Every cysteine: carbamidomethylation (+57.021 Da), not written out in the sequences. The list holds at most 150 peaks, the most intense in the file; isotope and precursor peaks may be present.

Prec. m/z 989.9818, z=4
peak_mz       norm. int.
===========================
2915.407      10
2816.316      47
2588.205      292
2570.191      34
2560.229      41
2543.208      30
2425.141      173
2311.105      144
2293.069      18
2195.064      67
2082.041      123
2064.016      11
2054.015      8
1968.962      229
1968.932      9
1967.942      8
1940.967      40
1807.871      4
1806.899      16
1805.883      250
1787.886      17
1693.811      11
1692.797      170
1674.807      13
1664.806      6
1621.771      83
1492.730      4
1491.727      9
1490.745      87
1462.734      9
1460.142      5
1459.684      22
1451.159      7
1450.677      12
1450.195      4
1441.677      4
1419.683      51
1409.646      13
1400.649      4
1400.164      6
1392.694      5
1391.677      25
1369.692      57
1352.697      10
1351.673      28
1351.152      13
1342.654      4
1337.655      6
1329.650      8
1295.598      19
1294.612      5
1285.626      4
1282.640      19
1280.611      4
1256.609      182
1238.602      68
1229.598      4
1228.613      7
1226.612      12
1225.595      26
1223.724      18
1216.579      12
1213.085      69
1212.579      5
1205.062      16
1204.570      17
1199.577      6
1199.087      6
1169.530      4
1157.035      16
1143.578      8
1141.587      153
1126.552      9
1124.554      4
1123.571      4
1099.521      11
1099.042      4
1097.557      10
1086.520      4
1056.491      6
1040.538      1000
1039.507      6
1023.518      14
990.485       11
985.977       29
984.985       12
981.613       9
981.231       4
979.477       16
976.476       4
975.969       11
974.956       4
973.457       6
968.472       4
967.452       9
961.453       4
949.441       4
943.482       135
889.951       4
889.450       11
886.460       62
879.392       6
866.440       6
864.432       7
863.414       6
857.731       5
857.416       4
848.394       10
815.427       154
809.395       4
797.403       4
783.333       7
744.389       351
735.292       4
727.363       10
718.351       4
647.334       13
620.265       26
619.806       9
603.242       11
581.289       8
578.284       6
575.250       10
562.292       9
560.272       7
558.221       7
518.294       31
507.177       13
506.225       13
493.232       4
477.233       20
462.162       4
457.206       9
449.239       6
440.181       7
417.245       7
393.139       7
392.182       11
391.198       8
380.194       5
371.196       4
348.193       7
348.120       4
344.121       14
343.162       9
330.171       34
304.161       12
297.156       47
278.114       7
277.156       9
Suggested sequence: FSLETGTKDFVGHAMALYLNDNYLDTPGAAPETIER
Estimated confidence: 0.99
Elemental formula: C176H266N44O58S
Mass error: +1.1 ppm
Matched intensity: 87%
Bonds covered: 29 of 35
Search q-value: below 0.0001
Precursor neutral mass: 3955.898 Da
Ions assigned:
277.156 → internal-LY
278.114 → internal-NY
297.156 → internal-PGAA
304.161 → y2+
343.162 → internal-LND
344.121 → internal-NDN
348.193 → b3+
391.198 → internal-KDF
392.182 → internal-YLD
393.139 → internal-DNY
417.245 → y3+
449.239 → a4+
457.206 → internal-LNDN
477.233 → b4+
493.232 → internal-YLDT
506.225 → internal-YLND
518.294 → y4+
560.272 → b5-H2O+
562.292 → y11-H2O++
578.284 → b5+
619.806 → y12-H2O++
647.334 → y5+
718.351 → b7-H2O+
727.363 → y6-NH3+
744.389 → y6+
797.403 → y7-H2O+
815.427 → y7+
863.414 → b23+++
864.432 → b8+
886.460 → y8+
943.482 → y9+
961.453 → b9-H2O+
975.969 → b18-H2O++
976.476 → b18-H2O++ 13C
979.477 → b9+
984.985 → b18++
985.977 → y18-H2O++
1023.518 → y10-NH3+
1040.538 → y10+
1123.571 → y11-H2O+
1124.554 → y11-NH3+
1126.552 → b10+
1141.587 → y11+
1204.570 → b22-NH3++
1205.062 → b22-NH3++ 13C
1213.085 → b22++
1225.595 → b11+
1238.602 → y12-H2O+
1256.609 → y12+
1282.640 → b12+
1294.612 → b23++
1342.654 → b24-NH3++
1351.152 → b24++
1351.673 → y13-H2O+
1369.692 → y13+
1400.164 → b25-NH3++
1419.683 → b13+
1450.195 → b26-H2O++
1450.677 → b26-NH3++
1462.734 → a14+
1490.745 → b14+
1621.771 → b15+
1664.806 → a16+
1674.807 → b16-H2O+
1692.797 → b16+
1693.811 → b16+ 13C
1787.886 → b17-H2O+
1805.883 → b17+
1806.899 → b17+ 13C
1940.967 → a18+
1968.962 → b18+
2064.016 → b19-H2O+
2082.041 → b19+
2293.069 → b21-H2O+
2311.105 → b21+
2425.141 → b22+
2560.229 → a23+
2570.191 → b23-H2O+
2588.205 → b23+
2816.316 → b25+

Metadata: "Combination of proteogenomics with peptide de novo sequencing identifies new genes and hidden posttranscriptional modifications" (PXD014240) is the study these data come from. Sample species: Sordaria macrospora. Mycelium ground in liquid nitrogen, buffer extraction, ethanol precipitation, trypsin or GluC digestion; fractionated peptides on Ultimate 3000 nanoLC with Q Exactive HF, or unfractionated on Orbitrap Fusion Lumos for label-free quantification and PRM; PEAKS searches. Experimental condition: strain: R19027 (wild type); genotype: wild type; genome: PRJNA391581; material: mycelium; time: 7 days; medium: BMM liquid medium; method: trypsin digestion, pH 8. Protein cleavage by trypsin.